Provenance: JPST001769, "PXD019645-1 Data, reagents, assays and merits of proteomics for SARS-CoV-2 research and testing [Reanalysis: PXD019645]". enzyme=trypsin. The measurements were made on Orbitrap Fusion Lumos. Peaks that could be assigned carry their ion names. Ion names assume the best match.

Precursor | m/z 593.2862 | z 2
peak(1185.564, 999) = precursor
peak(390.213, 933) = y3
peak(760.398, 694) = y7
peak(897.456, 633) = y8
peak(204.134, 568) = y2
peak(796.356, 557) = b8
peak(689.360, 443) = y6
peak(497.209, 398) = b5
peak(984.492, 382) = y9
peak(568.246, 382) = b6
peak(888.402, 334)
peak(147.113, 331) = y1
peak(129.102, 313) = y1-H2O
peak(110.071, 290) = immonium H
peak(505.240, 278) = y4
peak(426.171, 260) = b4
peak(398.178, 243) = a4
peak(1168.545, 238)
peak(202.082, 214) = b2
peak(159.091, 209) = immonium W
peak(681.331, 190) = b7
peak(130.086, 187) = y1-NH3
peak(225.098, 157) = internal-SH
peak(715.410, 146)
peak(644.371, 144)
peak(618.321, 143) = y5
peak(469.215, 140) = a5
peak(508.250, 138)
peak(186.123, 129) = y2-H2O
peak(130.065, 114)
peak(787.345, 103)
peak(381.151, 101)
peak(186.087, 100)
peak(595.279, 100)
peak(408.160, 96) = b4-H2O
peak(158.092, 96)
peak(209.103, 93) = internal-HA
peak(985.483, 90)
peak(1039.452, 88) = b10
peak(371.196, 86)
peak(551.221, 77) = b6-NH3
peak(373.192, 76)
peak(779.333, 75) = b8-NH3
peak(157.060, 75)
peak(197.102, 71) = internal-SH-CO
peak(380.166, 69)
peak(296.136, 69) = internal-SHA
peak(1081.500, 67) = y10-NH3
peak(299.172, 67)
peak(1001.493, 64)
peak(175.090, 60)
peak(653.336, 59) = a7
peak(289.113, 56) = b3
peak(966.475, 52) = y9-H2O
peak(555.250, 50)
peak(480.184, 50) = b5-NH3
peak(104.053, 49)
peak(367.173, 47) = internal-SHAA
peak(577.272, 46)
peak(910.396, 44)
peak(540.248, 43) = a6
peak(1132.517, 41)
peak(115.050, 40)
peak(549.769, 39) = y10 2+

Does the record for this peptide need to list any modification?
No.

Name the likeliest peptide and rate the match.
* SNSHAAIDWGK (confident)

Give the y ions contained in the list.
y1, y2, y3, y4, y5, y6, y7, y8, y9 and y10.

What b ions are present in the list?
b2, b3, b4, b5, b6, b7, b8 and b10.